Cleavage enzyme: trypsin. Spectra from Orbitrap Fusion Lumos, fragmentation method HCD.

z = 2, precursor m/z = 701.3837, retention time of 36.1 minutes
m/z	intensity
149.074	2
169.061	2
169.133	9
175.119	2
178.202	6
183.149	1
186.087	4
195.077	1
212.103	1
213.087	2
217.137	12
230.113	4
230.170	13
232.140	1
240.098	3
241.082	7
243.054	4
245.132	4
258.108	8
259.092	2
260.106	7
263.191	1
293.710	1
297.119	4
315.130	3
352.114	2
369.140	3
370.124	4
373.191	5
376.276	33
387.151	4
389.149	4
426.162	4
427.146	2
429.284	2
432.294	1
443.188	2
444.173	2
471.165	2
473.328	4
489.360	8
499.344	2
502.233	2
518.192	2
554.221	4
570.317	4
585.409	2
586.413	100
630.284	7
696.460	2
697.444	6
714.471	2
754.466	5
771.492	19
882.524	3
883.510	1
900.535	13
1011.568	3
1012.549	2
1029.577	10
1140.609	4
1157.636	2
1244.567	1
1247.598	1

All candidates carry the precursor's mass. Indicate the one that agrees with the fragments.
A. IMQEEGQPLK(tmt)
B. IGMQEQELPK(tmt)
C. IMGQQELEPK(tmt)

Candidate A.

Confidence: high
What each peak is: 586.413 y3+, 376.276 y1+, 771.492 y5+, 900.535 y6+, 230.170 whole tag, 217.137 a2+, 1029.577 y7+, 258.108 int(QE), 489.360 y2+, 260.106 int(MQ), 241.082 int(EE-H2O), 697.444 y4-NH3+, 373.191 b3+, 754.466 y5-NH3+, 387.151 int(QEE), 186.087 int(GQ), 245.132 b2+, 389.149 int(MQE), 570.317 y8-H2O++, 297.119 int(EGQ-H2O), 1140.609 y8-NH3+, 230.113 int(QE-CO), 240.098 int(QE-H2O), 369.140 int(QEE-H2O), 315.130 int(EGQ), 882.524 y6-H2O+, 1011.568 y7-H2O+, 714.471 y4+, 696.460 y4-H2O+, 1157.636 y8+, 444.173 int(QEEG), 259.092 int(EE), 518.192 int(MQEE), 502.233 b4+, 1012.549 y7-NH3+, 883.510 y6-NH3+